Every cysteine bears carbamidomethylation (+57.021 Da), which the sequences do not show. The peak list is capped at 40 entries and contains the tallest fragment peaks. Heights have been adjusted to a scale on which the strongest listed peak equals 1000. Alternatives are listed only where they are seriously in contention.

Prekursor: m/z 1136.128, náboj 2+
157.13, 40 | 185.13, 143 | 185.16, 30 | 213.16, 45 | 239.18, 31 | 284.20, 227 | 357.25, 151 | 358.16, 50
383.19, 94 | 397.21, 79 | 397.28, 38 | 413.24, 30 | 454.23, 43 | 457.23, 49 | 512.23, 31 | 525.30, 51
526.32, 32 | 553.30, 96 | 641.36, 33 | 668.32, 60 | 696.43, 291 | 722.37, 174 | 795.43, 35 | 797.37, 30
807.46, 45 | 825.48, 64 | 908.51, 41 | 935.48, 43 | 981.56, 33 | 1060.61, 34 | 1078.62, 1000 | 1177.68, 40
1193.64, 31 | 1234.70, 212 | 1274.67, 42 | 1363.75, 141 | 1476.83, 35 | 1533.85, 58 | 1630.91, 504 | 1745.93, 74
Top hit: ALVLEDPGLEGVPGVEPLEPLK, probability 0.99
Molecular formula: C104H171N23O33 | Monoisotopic mass: 2270.2410 Da | Protein: Structural maintenance of chromosomes protein (LOC113499145, A0A7E5W3U5) | Residues: 1033-1054 | Species: Trichoplusia ni
Peak labels:
- y3 +PLK, 357.25
- y6 +PLE, 696.43
- y7 +E, 825.48
- y9 +GV, 981.56
- y10 +P, 1078.62
- y11 +V, 1177.68
- y12 +G, 1234.70
- y13 +E, 1363.75
- y14 +L, 1476.83
- y15 +G, 1533.85
- y16 +P, 1630.91
- y17 +D, 1745.93
- b2 +AL, 185.13
- b3 +V, 284.20
- b4 +L, 397.28
- b5 +E, 526.32
- b8 +DPG, 795.43
- b9 +L, 908.51
- b12 +EGV, 1193.64
- y7-H2O, 807.46
- y10-H2O, 1060.61
- a2, 157.13
- int LV-CO, 185.16
- int LV, 213.16
- int LED, 358.16
- int DPGL, 383.19
- int PGLE, 397.21
- int PGLEG, 454.23
- int VLED, 457.23
- int PGLEGV, 553.30

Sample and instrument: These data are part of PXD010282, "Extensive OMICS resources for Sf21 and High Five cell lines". Organisms in this study: Spodoptera frugiperda and Trichoplusia ni. The proteins had been digested by trypsin. Fragment m/z values are singly charged equivalents where a charge could be assigned, and as recorded otherwise.